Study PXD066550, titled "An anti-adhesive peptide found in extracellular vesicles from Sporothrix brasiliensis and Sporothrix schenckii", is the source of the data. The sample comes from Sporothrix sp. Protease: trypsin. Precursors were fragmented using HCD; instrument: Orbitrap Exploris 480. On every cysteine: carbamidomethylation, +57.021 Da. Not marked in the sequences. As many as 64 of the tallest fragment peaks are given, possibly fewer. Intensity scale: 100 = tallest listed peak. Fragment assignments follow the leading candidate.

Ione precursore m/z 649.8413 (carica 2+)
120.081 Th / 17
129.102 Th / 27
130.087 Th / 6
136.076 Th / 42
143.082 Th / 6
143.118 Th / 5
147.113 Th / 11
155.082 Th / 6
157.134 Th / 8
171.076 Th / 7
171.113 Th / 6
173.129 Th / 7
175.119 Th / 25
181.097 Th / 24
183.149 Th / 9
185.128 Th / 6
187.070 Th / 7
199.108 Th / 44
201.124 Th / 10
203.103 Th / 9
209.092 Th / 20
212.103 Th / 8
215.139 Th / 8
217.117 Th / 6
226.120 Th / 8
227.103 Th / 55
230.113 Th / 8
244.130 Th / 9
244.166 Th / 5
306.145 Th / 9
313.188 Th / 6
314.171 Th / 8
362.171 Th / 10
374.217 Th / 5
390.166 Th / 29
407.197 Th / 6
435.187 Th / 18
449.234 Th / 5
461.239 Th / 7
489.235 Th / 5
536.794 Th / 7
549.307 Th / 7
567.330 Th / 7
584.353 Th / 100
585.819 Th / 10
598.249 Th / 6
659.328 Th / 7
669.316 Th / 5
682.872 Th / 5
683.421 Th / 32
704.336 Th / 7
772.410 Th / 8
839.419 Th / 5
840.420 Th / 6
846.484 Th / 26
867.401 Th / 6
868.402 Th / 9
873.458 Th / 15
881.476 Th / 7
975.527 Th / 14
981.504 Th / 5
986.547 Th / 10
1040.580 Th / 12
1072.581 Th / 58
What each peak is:
y1 +R	175.119
y3 +AQ	374.217
y5 +PL	584.353
y6 +V	683.421
y7 +Y	846.484
y8 +E	975.527
y9 +P	1072.581
y9^2	536.794
b2 +EP	227.103
y5-NH3	567.330
b2-H2O	209.092
b3-H2O	306.145
b4-H2O	435.187
b5-H2O	598.249
a2	199.108
internal-LA-CO	157.134
internal-LA	185.128
internal-LAQ	313.188
internal-PEY	390.166
internal-PEYV	489.235
immonium Y	136.076
Ranking:
1) EPPEYVPLAQR (prob. 0.99)
PTMs: none | Theoretical neutral mass: 1297.6667 Da | Precursor mass error: +1.1 ppm | Protein match: Phosphatidylserine decarboxylase proenzyme 2 (PSD2, A0ABP0BH15) | Protein positions: 410-420 | Measured neutral mass: 1297.668 Da | Residues the ladder does not order: E1-P2, P7-L8, A9-Q10